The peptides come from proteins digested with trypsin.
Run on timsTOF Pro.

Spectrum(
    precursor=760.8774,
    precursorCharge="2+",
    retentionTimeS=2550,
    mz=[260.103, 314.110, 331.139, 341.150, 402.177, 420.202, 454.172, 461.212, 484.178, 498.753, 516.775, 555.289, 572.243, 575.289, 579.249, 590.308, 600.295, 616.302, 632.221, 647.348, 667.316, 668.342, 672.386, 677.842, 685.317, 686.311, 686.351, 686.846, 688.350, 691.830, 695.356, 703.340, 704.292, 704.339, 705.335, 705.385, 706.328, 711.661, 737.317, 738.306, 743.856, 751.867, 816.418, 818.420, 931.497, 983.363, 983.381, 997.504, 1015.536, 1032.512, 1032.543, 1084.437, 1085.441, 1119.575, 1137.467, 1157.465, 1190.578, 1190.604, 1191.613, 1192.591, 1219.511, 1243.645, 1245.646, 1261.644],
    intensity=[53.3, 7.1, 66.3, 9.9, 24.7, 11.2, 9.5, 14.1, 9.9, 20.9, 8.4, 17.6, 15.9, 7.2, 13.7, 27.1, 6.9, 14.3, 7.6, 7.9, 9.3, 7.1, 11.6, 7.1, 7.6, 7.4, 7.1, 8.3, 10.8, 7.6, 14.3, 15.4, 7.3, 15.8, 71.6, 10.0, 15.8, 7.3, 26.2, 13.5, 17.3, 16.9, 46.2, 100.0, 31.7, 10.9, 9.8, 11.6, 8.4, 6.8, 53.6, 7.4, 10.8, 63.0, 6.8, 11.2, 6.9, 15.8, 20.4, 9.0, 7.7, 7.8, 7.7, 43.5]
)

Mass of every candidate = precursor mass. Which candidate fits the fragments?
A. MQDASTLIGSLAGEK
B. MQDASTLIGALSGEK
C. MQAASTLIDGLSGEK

MQAASTLIDGLSGEK, choice C.

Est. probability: 99%
Explained peaks: 260.10 [b2], 314.11 [b3-NH3], 331.14 [b3], 402.18 [b4], 420.20 [y4], 516.78 [y10++], 572.24 [b6-H2O], 590.31 [y6], 686.31 [b7-NH3], 686.35 [y14-H2O++], 686.85 [y14-NH3++], 695.36 [y14++], 703.34 [b7], 705.34 [y7], 751.87 [prec-H2O++], 816.42 [b8], 818.42 [y8], 931.50 [y9], 1032.54 [y10], 1119.58 [y11], 1190.60 [y12], 1191.61 [y12 isotope], 1243.65 [y13-H2O], 1261.64 [y13]